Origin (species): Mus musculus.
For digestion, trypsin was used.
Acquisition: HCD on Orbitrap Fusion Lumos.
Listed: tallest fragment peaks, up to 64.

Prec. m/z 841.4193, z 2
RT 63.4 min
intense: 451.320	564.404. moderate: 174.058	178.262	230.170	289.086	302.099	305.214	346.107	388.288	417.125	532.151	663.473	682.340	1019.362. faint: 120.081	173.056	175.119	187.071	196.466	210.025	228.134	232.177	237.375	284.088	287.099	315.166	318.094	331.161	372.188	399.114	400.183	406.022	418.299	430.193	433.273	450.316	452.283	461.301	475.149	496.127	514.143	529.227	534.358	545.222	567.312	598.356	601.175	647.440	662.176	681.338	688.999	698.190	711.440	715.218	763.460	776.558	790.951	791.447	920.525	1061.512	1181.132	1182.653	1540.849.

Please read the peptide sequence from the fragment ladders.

In neutral form, the 2+ precursor at m/z 841.4193 has a mass of 1680.824 Da.

The y series is read from the C-terminus and starts from water plus a proton (19.018):
y1 451.320: +432.302 = K(+304.21)
y2 564.404: +113.084 = L/I
y3 663.473: +99.069 = V
y4 776.558: +113.085 = L/I
The gap from the last y ion to the whole peptide (MH+) is 905.27, which corresponds to a gap, left open

The b series is read from the N-terminus and starts from a proton (1.007):
b1 174.058: +173.051 = M with the terminal +42.01
b2 289.086: +115.028 = D
b3 346.107: +57.021 = G
b4 475.149: +129.042 = E
b(n) 1019.362: +544.213 = a gap, left open
Going from the last b ion to the whole peptide (MH+ minus water): 644.46 = a gap, left open

b 475.149 plus y 776.558 differs from the neutral mass plus two protons by 431.13 = a gap, left open

These steps get as far as (ac)-MDGE{431.13}LVLK(tmtpro), leaving the gaps open. Each L may be isoleucine.

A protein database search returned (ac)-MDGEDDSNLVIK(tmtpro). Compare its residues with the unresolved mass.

431.13 = DDSN (calculated 431.129)
Calculated mass 1680.820 Da; observed 1680.824 Da.

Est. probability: 99%
Annotated peaks: 564.404 y2; 451.320 y1; 663.473 y3; 302.099 internal DGE; 305.214 intact tag; 417.125 internal DGED; 346.107 b3; 1019.362 b9; 289.086 b2; 174.058 b1; 173.056 internal DG; 776.558 y4; 475.149 b4; 284.088 internal DGE-18; 187.071 internal GE; 315.166 internal SNL; 430.193 internal DSNL; 318.094 internal DDS; 228.134 internal NL